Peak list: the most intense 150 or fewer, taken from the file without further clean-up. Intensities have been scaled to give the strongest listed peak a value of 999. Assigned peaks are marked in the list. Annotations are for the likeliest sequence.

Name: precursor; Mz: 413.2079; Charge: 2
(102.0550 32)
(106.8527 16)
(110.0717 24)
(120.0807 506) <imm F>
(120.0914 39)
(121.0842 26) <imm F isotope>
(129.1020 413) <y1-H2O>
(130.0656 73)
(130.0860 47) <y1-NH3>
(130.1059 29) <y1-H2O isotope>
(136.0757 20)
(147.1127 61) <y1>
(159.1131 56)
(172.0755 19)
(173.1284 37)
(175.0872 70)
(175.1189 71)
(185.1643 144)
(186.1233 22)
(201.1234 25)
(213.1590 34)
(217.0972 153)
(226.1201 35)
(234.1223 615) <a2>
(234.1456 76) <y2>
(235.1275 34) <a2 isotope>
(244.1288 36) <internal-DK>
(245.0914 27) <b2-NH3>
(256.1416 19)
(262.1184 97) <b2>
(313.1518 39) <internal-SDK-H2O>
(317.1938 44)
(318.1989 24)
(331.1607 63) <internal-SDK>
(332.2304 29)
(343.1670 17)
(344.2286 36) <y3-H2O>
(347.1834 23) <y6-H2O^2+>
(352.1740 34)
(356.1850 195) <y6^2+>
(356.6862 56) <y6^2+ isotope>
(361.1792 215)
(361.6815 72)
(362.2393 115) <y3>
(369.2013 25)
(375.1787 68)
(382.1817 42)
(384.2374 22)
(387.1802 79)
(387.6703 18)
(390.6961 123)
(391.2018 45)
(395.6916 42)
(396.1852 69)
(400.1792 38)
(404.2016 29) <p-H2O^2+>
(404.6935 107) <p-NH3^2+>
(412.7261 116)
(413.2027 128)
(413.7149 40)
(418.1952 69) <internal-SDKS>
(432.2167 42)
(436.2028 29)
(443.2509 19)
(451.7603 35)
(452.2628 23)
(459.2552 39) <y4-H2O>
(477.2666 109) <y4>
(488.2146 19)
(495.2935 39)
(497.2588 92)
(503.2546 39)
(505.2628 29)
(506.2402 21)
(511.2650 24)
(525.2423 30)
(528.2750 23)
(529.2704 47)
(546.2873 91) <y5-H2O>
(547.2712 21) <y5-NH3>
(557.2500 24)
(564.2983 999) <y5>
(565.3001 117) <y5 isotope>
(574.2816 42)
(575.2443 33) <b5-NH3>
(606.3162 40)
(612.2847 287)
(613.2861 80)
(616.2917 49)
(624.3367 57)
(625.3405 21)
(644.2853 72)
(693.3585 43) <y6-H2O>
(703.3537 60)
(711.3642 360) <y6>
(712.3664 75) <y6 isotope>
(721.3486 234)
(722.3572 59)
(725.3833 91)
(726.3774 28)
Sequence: NFSDKSK
Confidence: firm
Lower-ranked matches: none in contention
Molecular formula: C35H56N10O13 | Theoretical neutral mass: 824.4028 Da | Error: -1.9 ppm | Intensity explained: 54% | Bonds covered: 6 of 6 | Protein: Beta-hexosaminidase Amuc_2136 (Amuc_2136, B2UPR7) | Observed mass: 824.401 Da | Stretches of unproven order: none
Likely interfering peptide: VTEYGKK (2+, m/z 412.73): b2 201.12, y3 332.23, y4 495.29, y5 624.34, y6 725.38

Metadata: The sample was obtained from Akkermansia muciniphila ATCC BAA-835. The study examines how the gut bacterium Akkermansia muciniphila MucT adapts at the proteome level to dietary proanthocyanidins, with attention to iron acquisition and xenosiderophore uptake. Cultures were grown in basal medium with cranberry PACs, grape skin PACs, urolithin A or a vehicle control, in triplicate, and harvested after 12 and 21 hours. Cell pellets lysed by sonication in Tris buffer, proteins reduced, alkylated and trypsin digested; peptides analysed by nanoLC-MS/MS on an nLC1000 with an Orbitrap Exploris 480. Recorded for this sample: strain: MucT (ATCC BAA-835); material: cells; medium: basal medium; treatment: vehicle control; time: 21 h. enzyme=trypsin. Data were collected with HCD fragmentation on Orbitrap Exploris 480.